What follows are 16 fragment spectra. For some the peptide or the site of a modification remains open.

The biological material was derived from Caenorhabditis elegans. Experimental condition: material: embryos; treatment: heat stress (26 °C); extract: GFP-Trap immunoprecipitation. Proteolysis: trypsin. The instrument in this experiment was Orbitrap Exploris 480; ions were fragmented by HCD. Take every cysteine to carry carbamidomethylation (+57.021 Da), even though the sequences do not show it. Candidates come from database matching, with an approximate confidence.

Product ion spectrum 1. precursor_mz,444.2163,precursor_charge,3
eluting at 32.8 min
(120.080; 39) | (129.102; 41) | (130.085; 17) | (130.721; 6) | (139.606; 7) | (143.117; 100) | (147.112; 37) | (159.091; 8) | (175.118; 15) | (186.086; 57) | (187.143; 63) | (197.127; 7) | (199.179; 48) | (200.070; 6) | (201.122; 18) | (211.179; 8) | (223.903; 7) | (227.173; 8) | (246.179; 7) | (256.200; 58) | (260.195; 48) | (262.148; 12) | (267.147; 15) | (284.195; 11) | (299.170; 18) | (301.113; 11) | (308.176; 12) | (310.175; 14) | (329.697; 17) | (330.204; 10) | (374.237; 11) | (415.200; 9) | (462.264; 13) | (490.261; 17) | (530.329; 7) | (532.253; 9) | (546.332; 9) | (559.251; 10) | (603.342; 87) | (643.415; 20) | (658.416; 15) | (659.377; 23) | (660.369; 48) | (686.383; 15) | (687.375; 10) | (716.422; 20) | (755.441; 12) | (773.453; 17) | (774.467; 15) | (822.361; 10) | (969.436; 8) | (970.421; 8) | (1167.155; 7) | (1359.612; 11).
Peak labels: none made
Top candidate: unassigned

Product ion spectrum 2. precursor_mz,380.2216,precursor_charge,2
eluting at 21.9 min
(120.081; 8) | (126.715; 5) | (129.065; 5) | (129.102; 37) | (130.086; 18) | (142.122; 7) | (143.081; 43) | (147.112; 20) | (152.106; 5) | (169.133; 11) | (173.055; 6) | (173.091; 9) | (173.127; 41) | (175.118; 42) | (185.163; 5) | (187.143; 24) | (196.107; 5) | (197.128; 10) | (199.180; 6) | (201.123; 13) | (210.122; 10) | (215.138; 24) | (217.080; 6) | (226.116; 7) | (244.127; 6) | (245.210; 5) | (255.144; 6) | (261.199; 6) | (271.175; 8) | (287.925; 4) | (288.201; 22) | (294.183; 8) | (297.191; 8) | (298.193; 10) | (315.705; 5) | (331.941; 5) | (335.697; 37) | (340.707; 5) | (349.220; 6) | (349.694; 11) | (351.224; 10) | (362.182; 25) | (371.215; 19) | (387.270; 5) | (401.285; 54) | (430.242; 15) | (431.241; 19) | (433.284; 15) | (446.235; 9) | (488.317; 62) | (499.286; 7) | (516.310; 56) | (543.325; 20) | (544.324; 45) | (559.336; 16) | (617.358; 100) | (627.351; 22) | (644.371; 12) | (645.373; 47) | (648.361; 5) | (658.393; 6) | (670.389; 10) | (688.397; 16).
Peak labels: 175.118: y1 +R | 288.201: y2 +I | 401.285: y3 +L | 516.310: y4 +D | 617.358: y5 +T | 688.397: y6 +A | 143.081: b2 +AA | 244.127: b3 +T | 271.175: y2-NH3 | 499.286: y4-NH3 | 670.389: y6-H2O | 335.697: y6-H2O(2+) | 226.116: b3-H2O | 371.215: precursor-H2O(2+)
Top candidate: AATDLIR
Match probability: 95%
Chemical formula: C32H58N10O11
Backbone bonds with an ion: 6 of 6
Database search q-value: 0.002
Stretches of unproven order: none

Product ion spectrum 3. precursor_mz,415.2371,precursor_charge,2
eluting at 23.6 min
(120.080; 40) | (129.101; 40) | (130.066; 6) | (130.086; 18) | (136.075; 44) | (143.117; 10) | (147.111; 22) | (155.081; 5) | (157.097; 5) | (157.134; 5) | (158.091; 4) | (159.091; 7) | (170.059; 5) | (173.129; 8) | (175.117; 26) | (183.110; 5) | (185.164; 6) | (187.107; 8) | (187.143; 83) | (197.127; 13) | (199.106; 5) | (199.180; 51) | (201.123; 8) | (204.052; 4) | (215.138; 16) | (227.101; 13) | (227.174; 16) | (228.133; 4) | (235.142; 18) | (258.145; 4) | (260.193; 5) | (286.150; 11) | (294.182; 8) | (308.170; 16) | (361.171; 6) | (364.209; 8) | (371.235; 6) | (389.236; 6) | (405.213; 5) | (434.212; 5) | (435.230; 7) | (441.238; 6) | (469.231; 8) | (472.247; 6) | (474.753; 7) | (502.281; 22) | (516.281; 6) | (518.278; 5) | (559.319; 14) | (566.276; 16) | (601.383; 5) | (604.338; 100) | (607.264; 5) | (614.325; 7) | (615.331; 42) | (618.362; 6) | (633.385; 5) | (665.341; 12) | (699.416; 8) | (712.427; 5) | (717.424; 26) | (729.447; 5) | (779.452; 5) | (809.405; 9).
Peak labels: 147.111: y1 +K | 389.236: y3 +IE | 518.278: y4 +E | 615.331: y5 +P | 308.170: y5(2+) | 215.138: b2 +TI | 441.238: b4 +PE | 129.101: y1-H2O | 130.086: y1-NH3 | 258.145: y2-H2O | 197.127: b2-H2O | 294.182: b3-H2O | 665.341: b6-H2O | 187.143: a2
Top candidate: TIPEIEK
Match probability: 30%
Runners-up: TLPEIEK [10%]; anything else [60%]
Mass alone cannot separate the I and L versions.

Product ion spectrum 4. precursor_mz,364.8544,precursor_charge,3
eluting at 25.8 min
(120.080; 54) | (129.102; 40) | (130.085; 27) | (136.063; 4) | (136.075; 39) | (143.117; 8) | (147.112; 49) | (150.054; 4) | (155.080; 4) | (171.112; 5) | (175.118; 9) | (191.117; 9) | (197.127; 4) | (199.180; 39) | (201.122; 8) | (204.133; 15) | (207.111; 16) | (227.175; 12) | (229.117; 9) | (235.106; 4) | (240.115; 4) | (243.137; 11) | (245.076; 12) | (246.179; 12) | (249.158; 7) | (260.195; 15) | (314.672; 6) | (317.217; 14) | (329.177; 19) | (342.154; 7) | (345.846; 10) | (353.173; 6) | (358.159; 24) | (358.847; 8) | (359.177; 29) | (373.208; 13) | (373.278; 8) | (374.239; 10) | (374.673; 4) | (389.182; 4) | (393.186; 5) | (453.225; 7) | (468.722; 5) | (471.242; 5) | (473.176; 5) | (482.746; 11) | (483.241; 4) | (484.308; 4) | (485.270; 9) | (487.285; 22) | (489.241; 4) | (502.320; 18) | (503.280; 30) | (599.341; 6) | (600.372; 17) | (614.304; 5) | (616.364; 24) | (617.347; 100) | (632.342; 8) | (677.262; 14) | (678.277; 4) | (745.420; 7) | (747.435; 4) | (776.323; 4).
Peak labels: 147.112: y1 +K | 246.179: y2 +V | 317.217: y3 +A | 345.846: y9(3+) | 342.154: b3 +GFH | 677.262: b6 +YGD | 129.102: y1-H2O | 130.085: y1-NH3 | 358.847: precursor-H2O(3+) | 359.177: precursor-NH3(3+) | 473.176: internal HYGD | 120.080: immonium F | 136.075: immonium Y
Top candidate: GFHYGDVAVK
Match probability: 80%
Runners-up: anything else [20%]

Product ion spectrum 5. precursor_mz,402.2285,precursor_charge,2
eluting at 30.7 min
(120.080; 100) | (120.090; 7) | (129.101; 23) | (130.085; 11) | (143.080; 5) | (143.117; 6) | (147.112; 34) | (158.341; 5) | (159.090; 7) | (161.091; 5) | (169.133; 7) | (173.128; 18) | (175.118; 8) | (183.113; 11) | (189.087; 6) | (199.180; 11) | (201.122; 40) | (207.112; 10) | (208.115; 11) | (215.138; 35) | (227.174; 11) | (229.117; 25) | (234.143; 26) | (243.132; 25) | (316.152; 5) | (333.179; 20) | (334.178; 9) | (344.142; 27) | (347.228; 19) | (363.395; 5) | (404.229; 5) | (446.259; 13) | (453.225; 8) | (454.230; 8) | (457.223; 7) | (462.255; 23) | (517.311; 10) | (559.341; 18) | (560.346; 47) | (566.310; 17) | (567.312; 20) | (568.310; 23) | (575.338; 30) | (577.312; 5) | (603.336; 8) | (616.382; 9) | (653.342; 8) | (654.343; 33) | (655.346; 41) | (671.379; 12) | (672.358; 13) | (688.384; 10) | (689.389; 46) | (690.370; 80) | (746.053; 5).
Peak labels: 147.112: y1 +K | 234.143: y2 +S | 347.228: y3 +L | 462.255: y4 +D | 575.338: y5 +I | 690.370: y6 +D | 229.117: b2 +ID | 457.223: b4 +ID | 129.101: y1-H2O | 130.085: y1-NH3 | 672.358: y6-H2O | 201.122: a2 | 344.142: internal DID
Top candidate: IDIDLSK
Match probability: 95%
Chemical formula: C35H62N8O13
Backbone bonds with an ion: 6 of 6
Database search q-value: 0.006
Stretches of unproven order: none

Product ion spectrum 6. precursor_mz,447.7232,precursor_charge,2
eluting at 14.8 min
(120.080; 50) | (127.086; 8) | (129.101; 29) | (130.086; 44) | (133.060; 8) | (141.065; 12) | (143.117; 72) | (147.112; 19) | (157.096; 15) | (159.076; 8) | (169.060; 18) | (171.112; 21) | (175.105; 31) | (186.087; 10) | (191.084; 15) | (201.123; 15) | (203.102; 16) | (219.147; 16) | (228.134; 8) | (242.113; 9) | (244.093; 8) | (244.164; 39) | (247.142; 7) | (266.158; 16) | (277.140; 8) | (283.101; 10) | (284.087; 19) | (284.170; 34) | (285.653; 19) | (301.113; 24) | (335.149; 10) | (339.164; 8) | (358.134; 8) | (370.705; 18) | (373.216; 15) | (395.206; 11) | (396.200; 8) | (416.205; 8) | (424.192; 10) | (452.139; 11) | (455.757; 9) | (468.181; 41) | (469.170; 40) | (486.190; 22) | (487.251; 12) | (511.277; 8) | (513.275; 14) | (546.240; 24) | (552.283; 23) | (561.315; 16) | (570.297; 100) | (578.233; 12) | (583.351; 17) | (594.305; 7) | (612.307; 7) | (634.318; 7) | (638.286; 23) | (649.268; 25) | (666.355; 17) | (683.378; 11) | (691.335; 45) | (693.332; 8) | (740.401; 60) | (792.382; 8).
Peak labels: none made
Top candidate: unknown

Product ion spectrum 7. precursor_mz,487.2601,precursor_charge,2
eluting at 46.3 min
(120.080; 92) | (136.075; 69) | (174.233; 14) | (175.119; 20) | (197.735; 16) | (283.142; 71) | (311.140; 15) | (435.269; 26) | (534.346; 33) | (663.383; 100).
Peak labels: 175.119: y1 +R | 435.269: y3 +IF | 534.346: y4 +V | 663.383: y5 +E | 311.140: b2 +FY | 283.142: a2 | 120.080: immonium F | 136.075: immonium Y
Top candidate: FYEVIFR
Match probability: 85%
Runners-up: anything else [15%]
Chemical formula: C49H68N10O11
Backbone bonds with an ion: 4 of 6
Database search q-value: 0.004
Stretches of unproven order: F1-Y2, I5-F6

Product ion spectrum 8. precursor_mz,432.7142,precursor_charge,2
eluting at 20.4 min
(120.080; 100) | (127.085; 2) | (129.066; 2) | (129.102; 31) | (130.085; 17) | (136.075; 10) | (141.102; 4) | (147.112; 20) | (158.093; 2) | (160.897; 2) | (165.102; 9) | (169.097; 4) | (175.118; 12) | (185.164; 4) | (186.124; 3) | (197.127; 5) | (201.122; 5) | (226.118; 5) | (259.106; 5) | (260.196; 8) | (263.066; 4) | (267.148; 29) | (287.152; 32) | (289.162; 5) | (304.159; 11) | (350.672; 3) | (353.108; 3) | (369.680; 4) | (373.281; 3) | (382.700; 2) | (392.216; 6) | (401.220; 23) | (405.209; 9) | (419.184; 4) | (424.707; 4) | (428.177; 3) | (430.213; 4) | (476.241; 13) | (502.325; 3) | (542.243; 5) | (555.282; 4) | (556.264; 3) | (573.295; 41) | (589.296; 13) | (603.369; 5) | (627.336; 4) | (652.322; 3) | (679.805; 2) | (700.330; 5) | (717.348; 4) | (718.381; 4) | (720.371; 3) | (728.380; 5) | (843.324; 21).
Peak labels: 175.118: y1 +R | 304.159: y2 +E | 419.184: y3 +D | 589.296: y5 +GL | 717.348: y6 +Q | 158.093: y1-NH3 | 700.330: y6-NH3 | 350.672: y6-NH3(2+) | 259.106: b2-NH3 | 120.080: immonium F
Top candidate: FQGLDER
Match probability: 75%
Runners-up: anything else [25%]

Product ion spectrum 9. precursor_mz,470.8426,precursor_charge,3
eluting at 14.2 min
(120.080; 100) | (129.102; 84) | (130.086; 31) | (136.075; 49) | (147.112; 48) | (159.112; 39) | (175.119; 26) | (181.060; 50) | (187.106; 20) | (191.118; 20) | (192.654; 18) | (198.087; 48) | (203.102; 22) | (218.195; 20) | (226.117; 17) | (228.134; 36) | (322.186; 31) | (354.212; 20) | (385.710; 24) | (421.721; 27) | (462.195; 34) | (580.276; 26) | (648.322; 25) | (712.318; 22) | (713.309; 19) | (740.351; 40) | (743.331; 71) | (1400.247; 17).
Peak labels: none made
Top candidate: unknown

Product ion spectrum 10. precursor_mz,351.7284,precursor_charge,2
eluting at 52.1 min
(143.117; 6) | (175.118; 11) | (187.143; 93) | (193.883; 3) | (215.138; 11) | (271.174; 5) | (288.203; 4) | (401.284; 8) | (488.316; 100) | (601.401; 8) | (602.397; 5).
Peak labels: none made
Top candidate: no reliable match

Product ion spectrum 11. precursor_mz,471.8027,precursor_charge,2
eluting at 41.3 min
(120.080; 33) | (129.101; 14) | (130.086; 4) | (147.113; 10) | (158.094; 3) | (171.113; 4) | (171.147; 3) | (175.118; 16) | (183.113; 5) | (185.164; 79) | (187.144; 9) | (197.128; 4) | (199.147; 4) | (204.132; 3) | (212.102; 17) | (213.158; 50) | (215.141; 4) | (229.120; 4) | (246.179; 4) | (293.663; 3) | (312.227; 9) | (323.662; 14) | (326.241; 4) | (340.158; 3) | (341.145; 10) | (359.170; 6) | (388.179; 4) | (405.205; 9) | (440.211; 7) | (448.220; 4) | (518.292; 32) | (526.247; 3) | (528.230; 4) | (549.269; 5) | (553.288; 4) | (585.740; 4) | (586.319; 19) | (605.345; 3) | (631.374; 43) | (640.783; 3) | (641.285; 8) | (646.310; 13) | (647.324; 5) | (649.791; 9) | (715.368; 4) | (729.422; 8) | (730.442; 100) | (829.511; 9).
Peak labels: 175.118: y1 +R | 405.205: y3 +TE | 518.292: y4 +L | 631.374: y5 +L | 730.442: y6 +V | 829.511: y7 +V | 213.158: b2 +LV | 312.227: b3 +V | 158.094: y1-NH3 | 388.179: y3-NH3 | 185.164: a2 | 326.241: internal VLL
Top candidate: LVVLLTER
Match probability: 95%
Chemical formula: C43H79N11O12
Backbone bonds with an ion: 6 of 7
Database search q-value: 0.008
Stretches of unproven order: T6-E7

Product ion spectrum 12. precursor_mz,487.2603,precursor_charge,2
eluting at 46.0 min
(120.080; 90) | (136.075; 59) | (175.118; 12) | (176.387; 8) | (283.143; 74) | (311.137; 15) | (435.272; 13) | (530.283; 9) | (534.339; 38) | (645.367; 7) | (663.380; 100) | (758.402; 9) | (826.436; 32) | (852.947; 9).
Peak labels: 175.118: y1 +R | 435.272: y3 +IF | 534.339: y4 +V | 663.380: y5 +E | 826.436: y6 +Y | 311.137: b2 +FY | 645.367: y5-H2O | 283.143: a2 | 120.080: immonium F | 136.075: immonium Y
Top candidate: FYEVIFR
Match probability: 95%
Chemical formula: C49H68N10O11
Backbone bonds with an ion: 5 of 6
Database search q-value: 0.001
Stretches of unproven order: I5-F6

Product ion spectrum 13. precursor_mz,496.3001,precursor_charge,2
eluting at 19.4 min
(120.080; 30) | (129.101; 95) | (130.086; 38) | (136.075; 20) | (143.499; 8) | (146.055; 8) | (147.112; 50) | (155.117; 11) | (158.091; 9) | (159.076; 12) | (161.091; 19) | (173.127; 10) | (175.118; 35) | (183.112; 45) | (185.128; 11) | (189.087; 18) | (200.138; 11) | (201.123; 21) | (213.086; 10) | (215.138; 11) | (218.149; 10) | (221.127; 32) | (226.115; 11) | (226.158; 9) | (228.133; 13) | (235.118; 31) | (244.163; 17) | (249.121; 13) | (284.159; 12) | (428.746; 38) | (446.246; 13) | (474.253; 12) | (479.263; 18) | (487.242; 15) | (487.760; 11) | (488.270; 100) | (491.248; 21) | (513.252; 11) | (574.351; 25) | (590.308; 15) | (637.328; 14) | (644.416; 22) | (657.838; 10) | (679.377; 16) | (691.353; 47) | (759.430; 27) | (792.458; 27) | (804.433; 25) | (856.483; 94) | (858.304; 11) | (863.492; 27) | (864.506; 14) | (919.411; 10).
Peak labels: 147.112: y1 +K | 218.149: y2 +A | 679.377: y6 | 792.458: y7 +L | 863.492: y8 +A | 200.138: b2 +KA | 129.101: y1-H2O | 130.086: y1-NH3 | 201.123: y2-NH3 | 183.112: b2-NH3 | 136.075: immonium Y
Top candidate: KALAYNLAK
Match probability: 90%
Chemical formula: C46H78N12O12
Backbone bonds with an ion: 5 of 8
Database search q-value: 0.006
Stretches of unproven order: A4-L7

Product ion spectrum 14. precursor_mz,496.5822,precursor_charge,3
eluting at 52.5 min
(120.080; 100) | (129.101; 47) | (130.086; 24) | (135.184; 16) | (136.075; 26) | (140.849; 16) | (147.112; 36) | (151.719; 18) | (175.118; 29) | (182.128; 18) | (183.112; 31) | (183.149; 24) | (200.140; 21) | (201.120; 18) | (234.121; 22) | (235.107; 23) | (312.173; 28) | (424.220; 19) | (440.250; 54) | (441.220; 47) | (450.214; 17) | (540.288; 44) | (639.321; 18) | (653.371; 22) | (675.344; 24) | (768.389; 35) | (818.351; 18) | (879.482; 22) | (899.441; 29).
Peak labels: 175.118: y1 +R | 312.173: y2 +H | 441.220: y3 +E | 540.288: y4 +V | 653.371: y5 +L | 768.389: y6 +D | 899.441: y7 +M | 424.220: b4-H2O | 200.140: a2 | 120.080: immonium F
Top candidate: QVVDFMDLVEHR
Match probability: 99%
Chemical formula: C65H102N18O20S
Backbone bonds with an ion: 7 of 11
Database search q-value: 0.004
Stretches of unproven order: Q1-F5

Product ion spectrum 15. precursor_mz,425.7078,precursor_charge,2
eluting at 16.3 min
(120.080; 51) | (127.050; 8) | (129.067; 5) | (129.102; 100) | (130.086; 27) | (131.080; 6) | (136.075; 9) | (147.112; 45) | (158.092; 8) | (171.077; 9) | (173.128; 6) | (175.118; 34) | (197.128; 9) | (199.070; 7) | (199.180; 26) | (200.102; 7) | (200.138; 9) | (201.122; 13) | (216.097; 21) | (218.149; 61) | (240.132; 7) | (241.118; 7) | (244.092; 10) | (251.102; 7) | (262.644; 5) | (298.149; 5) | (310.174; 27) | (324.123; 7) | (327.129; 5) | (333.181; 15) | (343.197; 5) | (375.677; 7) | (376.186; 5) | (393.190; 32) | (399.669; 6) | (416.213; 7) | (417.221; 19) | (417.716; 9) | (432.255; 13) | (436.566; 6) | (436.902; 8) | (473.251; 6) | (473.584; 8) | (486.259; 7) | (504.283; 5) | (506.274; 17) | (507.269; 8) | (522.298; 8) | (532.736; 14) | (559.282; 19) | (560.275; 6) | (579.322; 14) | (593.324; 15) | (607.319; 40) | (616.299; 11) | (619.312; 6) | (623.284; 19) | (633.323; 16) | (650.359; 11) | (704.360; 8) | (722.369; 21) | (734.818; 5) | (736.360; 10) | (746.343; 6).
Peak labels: 175.118: y1 +R | 393.190: y3 +SM | 506.274: y4 +I | 607.319: y5 +T | 736.360: y6 +E | 244.092: b2 +NE | 158.092: y1-NH3 | 327.129: b3-H2O | 216.097: a2
Top candidate: NETISMR
Match probability: 85%
Runners-up: anything else [15%]
Chemical formula: C33H59N11O13S
Backbone bonds with an ion: 5 of 6
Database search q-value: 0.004
Stretches of unproven order: S5-M6

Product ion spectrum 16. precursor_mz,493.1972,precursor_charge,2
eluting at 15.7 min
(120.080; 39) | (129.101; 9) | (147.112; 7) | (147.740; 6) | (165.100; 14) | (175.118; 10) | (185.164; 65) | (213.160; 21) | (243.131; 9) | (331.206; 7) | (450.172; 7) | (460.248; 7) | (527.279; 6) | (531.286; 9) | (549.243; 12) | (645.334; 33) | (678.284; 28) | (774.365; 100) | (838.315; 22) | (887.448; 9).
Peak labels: 175.118: y1 +R | 450.172: y3 +CD | 549.243: y4 +V | 678.284: y5 +E | 838.315: y6 +C | 120.080: immonium F
Top candidate: FCEVCDR
Match probability: 95%
Chemical formula: C39H60N12O14S2
Backbone bonds with an ion: 5 of 6
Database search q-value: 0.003
Stretches of unproven order: C5-D6